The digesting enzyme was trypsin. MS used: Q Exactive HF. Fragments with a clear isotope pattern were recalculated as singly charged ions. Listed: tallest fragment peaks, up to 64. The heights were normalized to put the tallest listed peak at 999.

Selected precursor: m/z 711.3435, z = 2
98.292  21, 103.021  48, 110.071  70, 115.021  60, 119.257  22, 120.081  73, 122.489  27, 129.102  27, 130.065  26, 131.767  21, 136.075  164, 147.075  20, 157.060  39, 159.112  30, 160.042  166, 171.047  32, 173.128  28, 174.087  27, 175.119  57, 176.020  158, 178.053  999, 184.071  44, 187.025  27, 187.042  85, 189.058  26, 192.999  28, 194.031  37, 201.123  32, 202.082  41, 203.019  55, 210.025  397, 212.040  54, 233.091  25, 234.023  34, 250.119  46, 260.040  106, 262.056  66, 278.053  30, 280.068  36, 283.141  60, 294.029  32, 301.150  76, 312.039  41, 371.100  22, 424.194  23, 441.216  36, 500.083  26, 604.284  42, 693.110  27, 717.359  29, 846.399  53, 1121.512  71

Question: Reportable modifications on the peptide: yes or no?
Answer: No modification to report.

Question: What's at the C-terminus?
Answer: The residue is arginine (R).

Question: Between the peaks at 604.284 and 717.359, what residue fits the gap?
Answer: Spacing 113.075 -> leucine or isoleucine (L/I), residue mass 113.084.

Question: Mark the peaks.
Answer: y1 +R at 175.119, y3 +HE at 441.216, y4 +Y at 604.284, y5 +I at 717.359, y6 +E at 846.399, b2 +NS at 202.082, b3 +V at 301.150, y3-NH3 at 424.194, b2-H2O at 184.071, b3-H2O at 283.141, a2 at 174.087, imm H at 110.071, imm F at 120.081, imm Y at 136.075

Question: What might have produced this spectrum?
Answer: {"NSVFQEIYHER": 0.99}